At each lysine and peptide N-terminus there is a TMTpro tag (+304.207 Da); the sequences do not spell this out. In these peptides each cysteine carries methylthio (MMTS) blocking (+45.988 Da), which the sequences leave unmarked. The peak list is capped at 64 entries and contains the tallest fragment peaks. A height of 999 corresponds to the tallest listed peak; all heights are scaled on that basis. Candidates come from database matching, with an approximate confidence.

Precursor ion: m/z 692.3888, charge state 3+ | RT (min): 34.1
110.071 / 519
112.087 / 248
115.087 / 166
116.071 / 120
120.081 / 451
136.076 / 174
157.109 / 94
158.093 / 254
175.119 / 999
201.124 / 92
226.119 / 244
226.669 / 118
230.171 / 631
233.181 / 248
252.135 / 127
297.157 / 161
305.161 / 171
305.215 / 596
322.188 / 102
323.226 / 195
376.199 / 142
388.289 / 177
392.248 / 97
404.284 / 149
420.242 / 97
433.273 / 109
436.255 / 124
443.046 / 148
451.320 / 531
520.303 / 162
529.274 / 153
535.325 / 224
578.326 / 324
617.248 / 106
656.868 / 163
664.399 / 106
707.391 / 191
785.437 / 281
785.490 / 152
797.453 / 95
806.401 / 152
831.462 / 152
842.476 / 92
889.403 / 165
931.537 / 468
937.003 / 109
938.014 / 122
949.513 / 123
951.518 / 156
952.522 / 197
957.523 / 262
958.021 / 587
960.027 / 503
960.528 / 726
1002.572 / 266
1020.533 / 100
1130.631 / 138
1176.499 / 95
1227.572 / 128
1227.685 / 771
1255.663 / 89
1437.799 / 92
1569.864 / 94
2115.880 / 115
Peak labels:
| m/z | ion |
|---|---|
| 175.119 | y_1 |
| 322.188 | y_2 |
| 931.537 | y_9 |
| 1002.572 | y_10 |
| 1130.631 | y_11 |
| 1227.685 | y_12 |
| 842.476 | y_16++ |
| 392.248 | b_1 |
| 520.303 | b_2 |
| 656.868 | b_10++ |
| 707.391 | b_11++ |
| 1569.864 | b_13 |
| 785.437 | b_13++ |
| 157.109 | y_1-H2O |
| 158.093 | y_1-NH3 |
| 305.161 | y_2-NH3 |
| 376.199 | y_3-NH3 |
| 1437.799 | y_14-NH3 |
| 831.462 | b_5-NH3 |
| 297.157 | internal PQA |
| 112.087 | imm(R-NH3) |
| 120.081 | imm(F) |
| 305.215 | cleaved tag |
Assignment: SQTARPQAPATVGLAFR
Conf.: very strong, 99%
Theoretical neutral mass: 2074.1608 Da | Precursor mass error: -7.8 ppm | Backbone bonds with an ion: 11 of 16 | From protein: Elongin-B (ELOB, Q15370) | Residues: 64-80 | Species: Homo sapiens | Order taken from the database: T3-R5, P9-A10, V12-G13, L14-A15

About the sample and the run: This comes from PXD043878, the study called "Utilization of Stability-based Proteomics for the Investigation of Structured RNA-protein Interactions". The material is from Homo sapiens. Recorded for this sample: strain: LNCaP; material: nuclear lysate. Enzyme used for proteolysis: trypsin. Instrument = Orbitrap Exploris 480; fragmentation = HCD.